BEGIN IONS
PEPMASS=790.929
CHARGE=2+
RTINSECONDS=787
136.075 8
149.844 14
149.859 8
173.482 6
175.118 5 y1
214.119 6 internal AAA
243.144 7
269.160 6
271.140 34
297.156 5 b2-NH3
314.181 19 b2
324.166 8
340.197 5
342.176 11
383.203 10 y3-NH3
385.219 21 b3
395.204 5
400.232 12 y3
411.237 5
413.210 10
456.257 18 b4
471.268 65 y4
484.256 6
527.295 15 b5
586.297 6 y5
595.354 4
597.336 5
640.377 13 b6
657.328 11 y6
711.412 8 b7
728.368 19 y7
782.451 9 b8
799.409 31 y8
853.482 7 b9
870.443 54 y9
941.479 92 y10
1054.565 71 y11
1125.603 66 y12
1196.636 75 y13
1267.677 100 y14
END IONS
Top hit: AK(gg)AAALAAAAADAPQR (99%)
PTMs: a diglycine remnant of ubiquitin on K2 | Elemental formula: C66H113N23O22 | Intensity explained: 84% | Bond coverage: 13 of 15 | Organism: Mus musculus | Measured neutral mass: 1579.843 Da

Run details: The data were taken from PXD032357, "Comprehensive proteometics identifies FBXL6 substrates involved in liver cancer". Sample source (organism): Mus musculus. The sample: material: liver tissue; health: hepatocellular carcinoma. Peptides were produced with trypsin as the protease. The peptide ions were fragmented by HCD; the mass spectrometer was Orbitrap Fusion.